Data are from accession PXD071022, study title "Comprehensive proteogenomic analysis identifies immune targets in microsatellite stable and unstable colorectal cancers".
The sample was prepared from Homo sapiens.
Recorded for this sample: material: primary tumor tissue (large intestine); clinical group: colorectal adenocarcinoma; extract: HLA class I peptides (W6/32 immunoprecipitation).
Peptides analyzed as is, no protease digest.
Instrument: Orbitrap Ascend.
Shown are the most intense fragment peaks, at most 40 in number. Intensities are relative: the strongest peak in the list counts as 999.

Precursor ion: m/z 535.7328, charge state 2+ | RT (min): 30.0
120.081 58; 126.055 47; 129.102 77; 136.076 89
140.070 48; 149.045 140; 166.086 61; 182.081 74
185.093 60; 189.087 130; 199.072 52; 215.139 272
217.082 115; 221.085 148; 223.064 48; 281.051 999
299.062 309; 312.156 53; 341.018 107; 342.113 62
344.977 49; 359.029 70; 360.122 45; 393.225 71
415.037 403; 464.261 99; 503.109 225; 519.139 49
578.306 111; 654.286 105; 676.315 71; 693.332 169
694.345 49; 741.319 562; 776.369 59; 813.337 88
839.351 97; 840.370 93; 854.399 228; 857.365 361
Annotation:
| m/z | ion |
|---|---|
| 166.09 | y1 |
| 393.23 | y3 |
| 464.26 | y4 |
| 578.31 | y5 |
| 693.33 | y6 |
| 840.37 | y7 |
| 776.37 | y7-CH4SO |
| 360.12 | b3-H2O |
| 120.08 | imm F |
Proposed sequence: ETM(ox)DNARAF
How sure: highly likely
Not ruled out: none
Modified residues: oxidation on M3
Molecular formula: C43H67N13O17S
Calculated monoisotopic mass: 1069.4499 Da
Error: +1.1 ppm
Cleavages seen: 6 of 8
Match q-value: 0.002
Measured neutral mass: 1069.451 Da
Stretches of unproven order: E1-T2, R7-A8